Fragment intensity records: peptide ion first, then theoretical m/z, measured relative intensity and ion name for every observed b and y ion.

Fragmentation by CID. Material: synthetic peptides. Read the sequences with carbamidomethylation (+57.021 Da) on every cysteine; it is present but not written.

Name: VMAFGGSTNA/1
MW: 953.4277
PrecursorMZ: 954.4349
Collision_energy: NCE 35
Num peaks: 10
392.178 1 y4
449.222 6 b4
506.243 33 b5
563.265 20 b6
650.297 16 b7
653.289 73 y7
724.326 66 y8
751.344 26 b8
855.367 8 y9
865.387 100 b9

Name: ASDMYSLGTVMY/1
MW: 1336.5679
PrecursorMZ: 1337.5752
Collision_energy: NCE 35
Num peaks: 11
405.144 3 b4
513.238 10 y4
568.207 7 b5
683.343 13 y6
768.323 27 b7
770.375 13 y7
825.345 17 b8
926.392 23 b9
933.439 7 y8
1025.461 100 b10
1156.501 97 b11

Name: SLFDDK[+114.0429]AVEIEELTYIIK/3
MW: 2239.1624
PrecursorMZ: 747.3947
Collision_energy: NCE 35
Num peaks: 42
260.197 13 y2
319.200 1 y5 2+
348.192 4 b3
373.281 24 y3
375.742 3 y6 2+
410.695 2 b6 2+
440.263 2 y7 2+
446.214 2 b7 2+
463.219 7 b4
495.748 4 b8 2+
504.784 5 y8 2+
536.344 100 y4
560.269 19 b9 2+
561.326 17 y9 2+
578.246 8 b5
616.812 26 b10 2+
625.848 11 y10 2+
637.392 73 y5
675.382 10 y11 2+
681.333 42 b11 2+
710.900 11 y12 2+
750.476 3 y6
802.396 43 b13 2+
820.384 14 b6
831.969 6 y13 2+
852.920 40 b14 2+
879.519 57 y7
889.483 6 y14 2+
891.421 16 b7
934.452 14 b15 2+
946.996 20 y15 2+
990.489 58 b8
1008.561 63 y8
1020.530 42 y16 2+
1047.536 23 b17 2+
1077.073 2 y17 2+
1119.532 26 b9
1121.645 22 y9
1232.616 12 b10
1250.688 7 y10
1361.658 2 b11
1490.701 1 b12

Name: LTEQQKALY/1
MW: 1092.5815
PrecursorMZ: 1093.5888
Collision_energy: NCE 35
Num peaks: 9
472.240 2 b4
494.297 4 y4
600.299 9 b5
622.356 2 y5
728.394 13 b6
750.414 2 y6
799.431 40 b7
879.457 3 y7
912.515 100 b8

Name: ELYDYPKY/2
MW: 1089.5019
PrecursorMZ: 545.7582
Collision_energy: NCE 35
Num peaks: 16
182.081 13 y1
243.134 5 b2
310.176 10 y2
406.197 2 b3
407.229 100 y3
424.695 29 y6 2+
455.221 8 b7 2+
481.237 2 y7 2+
521.224 2 b4
570.292 50 y4
684.288 3 b5
685.319 30 y5
781.340 1 b6
848.383 21 y6
909.435 5 b7
961.467 2 y7

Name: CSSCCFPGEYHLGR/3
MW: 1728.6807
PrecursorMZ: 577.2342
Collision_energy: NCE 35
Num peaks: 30
173.116 1 y3 2+
175.119 6 y1
232.140 5 y2
241.645 4 y4 2+
248.070 6 b2
323.177 7 y5 2+
335.102 7 b3
345.224 8 y3
387.698 5 y6 2+
416.209 6 y7 2+
464.735 73 y8 2+
482.283 5 y4
495.133 19 b4
538.270 37 y9 2+
618.285 38 y10 2+
645.347 16 y5
655.163 9 b5
693.239 10 b11 2+
698.300 27 y11 2+
741.816 100 y12 2+
749.781 28 b12 2+
774.389 4 y6
778.292 9 b13 2+
785.332 12 y13 2+
802.232 12 b6
831.411 8 y7
928.464 34 y8
1075.532 2 y9
1085.349 4 b9
1235.563 1 y10

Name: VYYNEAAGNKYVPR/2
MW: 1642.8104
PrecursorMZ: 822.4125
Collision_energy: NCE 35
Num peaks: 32
263.139 4 b2
272.172 27 y2
371.240 17 y3
417.235 1 y7 2+
426.202 3 b3
452.754 2 y8 2+
488.272 5 y9 2+
534.303 30 y4
540.245 3 b4
552.793 3 y10 2+
609.815 24 y11 2+
662.398 14 y5
669.288 9 b5
686.830 1 b12 2+
691.347 100 y12 2+
735.357 2 b13 2+
740.325 6 b6
772.878 24 y13 2+
776.441 11 y6
811.362 2 b7
833.463 59 y7
868.384 2 b8
904.500 60 y8
975.537 62 y9
982.427 3 b9
1104.580 18 y10
1110.521 6 b10
1218.623 17 y11
1273.585 14 b11
1372.653 28 b12
1381.686 10 y12
1469.706 3 b13

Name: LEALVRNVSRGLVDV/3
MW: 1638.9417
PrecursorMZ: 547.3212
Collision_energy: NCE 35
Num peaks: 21
233.113 8 y2
243.134 17 b2
314.171 4 b3
332.182 1 y3
341.716 3 b6 2+
398.737 3 b7 2+
427.255 2 b4
448.272 5 b8 2+
502.287 1 y5
526.324 1 b5
557.820 5 y10 2+
569.838 2 b10 2+
607.354 10 y11 2+
654.891 8 b12 2+
663.896 9 y12 2+
699.415 100 y13 2+
704.425 38 b13 2+
745.420 7 y7
761.939 58 b14 2+
763.936 13 y14 2+
958.532 2 y9

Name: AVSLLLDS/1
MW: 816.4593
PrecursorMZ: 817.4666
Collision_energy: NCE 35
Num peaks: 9
258.145 2 b3
371.229 8 b4
447.245 7 y4
484.313 62 b5
560.329 9 y5
597.397 95 b6
647.361 51 y6
712.424 100 b7
746.429 2 y7

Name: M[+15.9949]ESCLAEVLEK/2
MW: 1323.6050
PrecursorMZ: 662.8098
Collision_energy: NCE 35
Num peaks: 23
276.155 10 y2
277.085 23 b2
344.697 1 y6 2+
364.117 10 b3
389.239 38 y3
401.239 1 y7 2+
481.255 1 y8 2+
488.308 40 y4
524.148 7 b4
524.771 4 y9 2+
589.292 2 y10 2+
617.350 34 y5
637.232 12 b5
688.388 64 y6
708.269 10 b6
801.472 31 y7
837.312 12 b7
936.380 26 b8
961.502 41 y8
1048.534 100 y9
1049.464 42 b9
1177.577 4 y10
1178.507 16 b10

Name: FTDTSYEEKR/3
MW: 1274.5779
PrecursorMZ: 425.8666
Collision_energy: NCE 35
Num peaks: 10
216.632 1 y3 2+
249.123 11 b2
303.214 3 y2
362.685 1 y5 2+
364.150 1 b3
406.201 3 y6 2+
456.725 13 y7 2+
514.238 100 y8 2+
561.299 2 y4
564.762 32 y9 2+

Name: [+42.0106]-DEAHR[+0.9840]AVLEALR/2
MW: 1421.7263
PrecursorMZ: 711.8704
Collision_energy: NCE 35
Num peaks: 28
287.087 2 b2
288.203 14 y2
350.721 1 y6 2+
359.240 23 y3
411.691 2 b7 2+
464.782 2 y8 2+
468.233 1 b8 2+
488.283 25 y4
495.183 24 b4
532.754 2 b9 2+
533.312 32 y9 2+
568.830 20 y10 2+
601.367 31 y5
624.815 18 b11 2+
633.352 34 y11 2+
652.269 8 b5
700.435 33 y6
723.306 13 b6
771.472 100 y7
822.374 20 b7
928.557 31 y8
935.458 14 b8
1064.501 19 b9
1065.616 9 y9
1135.538 10 b10
1136.653 5 y10
1248.622 9 b11
1265.696 4 y11

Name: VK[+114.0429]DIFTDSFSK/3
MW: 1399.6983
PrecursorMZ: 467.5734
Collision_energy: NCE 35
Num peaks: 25
147.113 1 y1
171.610 3 b2 2+
229.124 4 b3 2+
234.145 6 y2
285.666 2 b4 2+
342.664 74 y6 2+
359.200 38 b5 2+
381.213 9 y3
409.724 34 b6 2+
416.198 19 y7 2+
457.241 27 b3
468.245 7 y4
472.740 5 y8 2+
510.753 8 b8 2+
530.253 5 y9 2+
570.325 31 b4
583.272 45 y5
584.288 13 b9 2+
627.804 4 b10 2+
651.322 100 y10 2+
684.320 60 y6
717.393 30 b5
818.441 2 b6
831.388 7 y7
944.472 2 y8

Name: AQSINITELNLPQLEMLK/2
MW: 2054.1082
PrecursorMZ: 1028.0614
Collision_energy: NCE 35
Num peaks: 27
391.237 4 y3
514.262 2 b5
520.280 5 y4
627.346 6 b6
633.364 3 y5
728.394 2 b7
761.423 2 y6
771.434 2 y13 2+
828.455 1 y14 2+
857.436 8 b8
858.475 100 y7
884.997 2 y15 2+
928.514 3 y16 2+
970.520 9 b9
971.559 30 y8
992.543 2 y17 2+
1084.563 7 b10
1085.602 49 y9
1197.647 36 b11
1198.686 53 y10
1327.729 18 y11
1422.759 1 b13
1428.777 45 y12
1535.843 2 b14
1541.861 7 y13
1655.904 10 y14
1664.885 3 b15